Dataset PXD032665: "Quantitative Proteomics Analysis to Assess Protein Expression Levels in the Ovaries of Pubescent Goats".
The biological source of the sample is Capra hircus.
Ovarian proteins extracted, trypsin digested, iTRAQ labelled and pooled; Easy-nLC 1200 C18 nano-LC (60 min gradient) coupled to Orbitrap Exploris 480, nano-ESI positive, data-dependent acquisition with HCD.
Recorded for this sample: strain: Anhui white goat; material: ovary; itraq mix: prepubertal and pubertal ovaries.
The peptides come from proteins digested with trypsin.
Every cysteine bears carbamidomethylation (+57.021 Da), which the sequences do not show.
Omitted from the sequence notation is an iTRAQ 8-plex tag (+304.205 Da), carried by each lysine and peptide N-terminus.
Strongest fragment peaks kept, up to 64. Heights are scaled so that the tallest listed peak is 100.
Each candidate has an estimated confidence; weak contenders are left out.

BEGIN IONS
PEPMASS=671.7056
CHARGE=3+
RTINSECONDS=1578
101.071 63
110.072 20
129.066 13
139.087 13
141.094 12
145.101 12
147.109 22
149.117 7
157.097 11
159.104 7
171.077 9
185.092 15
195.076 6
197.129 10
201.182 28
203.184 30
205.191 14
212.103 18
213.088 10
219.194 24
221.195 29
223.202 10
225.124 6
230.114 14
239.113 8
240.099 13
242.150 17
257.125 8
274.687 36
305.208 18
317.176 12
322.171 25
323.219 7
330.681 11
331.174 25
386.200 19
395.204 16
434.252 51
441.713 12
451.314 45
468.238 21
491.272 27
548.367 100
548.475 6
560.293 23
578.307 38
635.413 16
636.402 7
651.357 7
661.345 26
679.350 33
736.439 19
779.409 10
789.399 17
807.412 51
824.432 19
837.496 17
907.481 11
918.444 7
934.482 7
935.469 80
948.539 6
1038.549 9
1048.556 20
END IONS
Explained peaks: 548.37 (y2+) | 935.47 (b6+) | 101.07 (immonium Q) | 807.41 (b5+) | 434.25 (b1+) | 451.31 (y1+) | 578.31 (b3+) | 274.69 (y2++) | 679.35 (b4+) | 491.27 (b2+) | 661.35 (b4-H2O+) | 560.29 (b3-H2O+) | 1048.56 (b7+) | 736.44 (y4+) | 212.10 (internal TQ-H2O) | 305.21 (intact tag) | 837.50 (y5+) | 242.15 (internal QL) | 789.40 (b5-H2O+) | 185.09 (internal SP) | 230.11 (internal TQ) | 157.10 (internal SP-CO) | 779.41 (a5+) | 257.13 (internal QQ) | 651.36 (a4+) | 918.44 (b6-NH3+) | 948.54 (y6-NH3+)
Putative peptide: EGSTQQLQTTSPK
Confidence: 99%
Modifications: only the fixed ones
Chemical formula: C71[13C]14H145N23[15N]2O30
Precursor error: -2.5 ppm
Explained intensity: 60%
Backbone bonds with an ion: 11 of 12
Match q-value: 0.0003
Order not shown by the fragments: T10-S11